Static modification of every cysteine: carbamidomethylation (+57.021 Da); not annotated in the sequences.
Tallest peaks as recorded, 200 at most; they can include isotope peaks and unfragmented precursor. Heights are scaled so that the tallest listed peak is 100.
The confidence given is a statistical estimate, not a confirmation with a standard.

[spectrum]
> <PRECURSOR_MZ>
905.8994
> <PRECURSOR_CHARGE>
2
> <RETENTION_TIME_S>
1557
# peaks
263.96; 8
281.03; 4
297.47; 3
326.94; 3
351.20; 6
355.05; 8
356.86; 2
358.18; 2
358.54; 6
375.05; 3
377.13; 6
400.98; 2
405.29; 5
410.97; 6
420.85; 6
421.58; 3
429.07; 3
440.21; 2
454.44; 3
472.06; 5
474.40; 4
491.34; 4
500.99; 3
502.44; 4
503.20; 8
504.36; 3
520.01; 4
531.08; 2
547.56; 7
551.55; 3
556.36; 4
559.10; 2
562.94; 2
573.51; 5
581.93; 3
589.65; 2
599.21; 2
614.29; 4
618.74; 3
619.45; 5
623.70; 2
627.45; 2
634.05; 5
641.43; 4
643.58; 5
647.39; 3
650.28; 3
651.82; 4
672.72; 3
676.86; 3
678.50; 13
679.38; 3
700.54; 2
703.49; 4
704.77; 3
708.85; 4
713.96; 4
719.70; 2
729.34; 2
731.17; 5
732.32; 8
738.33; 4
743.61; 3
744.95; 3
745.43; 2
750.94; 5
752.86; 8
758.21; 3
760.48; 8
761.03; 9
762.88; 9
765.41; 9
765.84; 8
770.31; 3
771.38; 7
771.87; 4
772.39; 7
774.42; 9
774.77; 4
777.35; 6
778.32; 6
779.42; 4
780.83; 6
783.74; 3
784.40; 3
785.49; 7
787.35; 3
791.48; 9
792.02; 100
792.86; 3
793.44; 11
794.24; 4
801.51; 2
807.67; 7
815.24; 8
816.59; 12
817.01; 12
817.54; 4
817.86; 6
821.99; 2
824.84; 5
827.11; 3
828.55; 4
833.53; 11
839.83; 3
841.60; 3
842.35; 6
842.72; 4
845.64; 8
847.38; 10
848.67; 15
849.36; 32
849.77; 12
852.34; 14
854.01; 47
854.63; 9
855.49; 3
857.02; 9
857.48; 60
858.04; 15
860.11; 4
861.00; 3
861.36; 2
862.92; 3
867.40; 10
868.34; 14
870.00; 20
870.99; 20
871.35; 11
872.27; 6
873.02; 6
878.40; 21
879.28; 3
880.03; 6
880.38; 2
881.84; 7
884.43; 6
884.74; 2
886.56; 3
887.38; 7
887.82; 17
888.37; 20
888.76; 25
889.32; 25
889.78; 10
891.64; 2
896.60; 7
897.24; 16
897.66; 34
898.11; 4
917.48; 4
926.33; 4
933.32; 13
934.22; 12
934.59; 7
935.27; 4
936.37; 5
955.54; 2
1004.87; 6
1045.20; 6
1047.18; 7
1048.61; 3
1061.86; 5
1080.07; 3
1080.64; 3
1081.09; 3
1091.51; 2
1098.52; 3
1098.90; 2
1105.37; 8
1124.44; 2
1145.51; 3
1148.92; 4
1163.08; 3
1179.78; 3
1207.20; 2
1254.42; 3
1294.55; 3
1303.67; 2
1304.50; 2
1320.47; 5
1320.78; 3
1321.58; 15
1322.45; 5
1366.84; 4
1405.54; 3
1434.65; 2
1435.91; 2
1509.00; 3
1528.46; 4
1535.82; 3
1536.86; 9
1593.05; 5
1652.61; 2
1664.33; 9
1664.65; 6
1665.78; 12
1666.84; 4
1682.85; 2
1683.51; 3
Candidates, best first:
1. RGSSDEVSDNCINTEK: good, 90%
PTMs: only the fixed ones | Monoisotopic mass: 1809.7799 Da | Precursor error: +2.4 ppm | Intensity explained: 5% | Bonds covered: 5 of 15 | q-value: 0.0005 | Neutral mass: 1809.784 Da | Order not fixed by the main ion series: R1-D5, E6-D9, N10-I12, T14-E15
Ions assigned:
377.13  y3+
491.34  y4+
878.40  y7+
503.20  b5+
933.32  b9+
1320.47  b12+
1434.65  b13+
1664.65  b15+
614.29  b6-H2O+
504.36  b5+ 13C
879.28  y7+ 13C

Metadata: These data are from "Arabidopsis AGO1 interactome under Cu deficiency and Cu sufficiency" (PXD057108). In terms of species, the sample is from Arabidopsis thaliana. Conditions of this sample: strain: Col-0; material: seedlings; time: 12 days growth; extract: Strep-Tactin affinity purification of TST-AGO1 complexes. Enzymatic digestion was performed using trypsin. Acquisition: CID on Orbitrap Fusion. Fragment m/z values are accurate only to about 0.5.